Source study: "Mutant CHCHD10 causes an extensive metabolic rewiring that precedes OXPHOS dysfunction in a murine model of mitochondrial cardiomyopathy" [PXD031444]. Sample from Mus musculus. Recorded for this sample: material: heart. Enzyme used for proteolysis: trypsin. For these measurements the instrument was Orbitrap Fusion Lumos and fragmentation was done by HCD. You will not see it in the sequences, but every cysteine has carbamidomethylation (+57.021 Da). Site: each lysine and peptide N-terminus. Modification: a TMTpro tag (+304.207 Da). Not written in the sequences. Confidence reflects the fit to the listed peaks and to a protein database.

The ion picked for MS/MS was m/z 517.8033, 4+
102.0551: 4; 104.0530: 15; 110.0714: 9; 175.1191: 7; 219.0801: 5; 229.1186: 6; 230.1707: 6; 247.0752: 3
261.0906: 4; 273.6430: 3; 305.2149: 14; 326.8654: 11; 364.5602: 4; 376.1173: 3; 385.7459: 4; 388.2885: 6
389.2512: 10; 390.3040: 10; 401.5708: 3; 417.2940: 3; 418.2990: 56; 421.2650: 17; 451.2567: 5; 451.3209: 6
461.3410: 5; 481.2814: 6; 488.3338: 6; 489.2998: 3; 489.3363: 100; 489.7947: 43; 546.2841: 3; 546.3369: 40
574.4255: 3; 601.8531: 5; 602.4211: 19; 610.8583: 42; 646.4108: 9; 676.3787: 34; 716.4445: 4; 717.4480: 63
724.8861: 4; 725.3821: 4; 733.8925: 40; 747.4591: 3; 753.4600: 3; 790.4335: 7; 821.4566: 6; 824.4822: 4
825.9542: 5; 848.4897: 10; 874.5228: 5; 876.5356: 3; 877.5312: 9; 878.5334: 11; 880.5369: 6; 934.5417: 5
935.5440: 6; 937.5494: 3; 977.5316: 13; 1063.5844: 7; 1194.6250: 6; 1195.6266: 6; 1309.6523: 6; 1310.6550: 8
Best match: LALDMEIHAYRK (0.99)
Molecular formula: C81[13C]14H156N20[15N]4O24S
Precursor error: +2.2 ppm
Explained intensity: 80%
Cleavages seen: 10 of 11
Source protein: Prelamin-A/C (Lmna, P48678)
Residues: 367-378
Taxon: Mus musculus
Precursor neutral mass: 2067.184 Da
Order not fixed by the main ion series: Y10-R11
What each peak is:
* 451.3209 = y1
* 385.7459 = y3^2+
* 421.2650 = y4^2+
* 489.7947 = y5^2+
* 326.8654 = y5^3+
* 546.3369 = y6^2+
* 364.5602 = y6^3+
* 610.8583 = y7^2+
* 676.3787 = y8^2+
* 451.2567 = y8^3+
* 733.8925 = y9^2+
* 790.4335 = y10^2+
* 825.9542 = y11^2+
* 418.2990 = b1
* 489.3363 = b2
* 602.4211 = b3
* 717.4480 = b4
* 848.4897 = b5
* 977.5316 = b6
* 753.4600 = y3-NH3
* 481.2814 = y5-NH3^2+
* 601.8531 = y7-H2O^2+
* 724.8861 = y9-H2O^2+
* 725.3821 = y9-NH3^2+
* 390.3040 = a1
* 461.3410 = a2
* 574.4255 = a3
* 219.0801 = DM-CO internal
* 229.1186 = LD internal
* 247.0752 = DM internal
* 261.0906 = ME internal
* 376.1173 = DME internal
* 102.0551 = imm. E
* 104.0530 = imm. M
* 110.0714 = imm. H
* 305.2149 = cleaved tag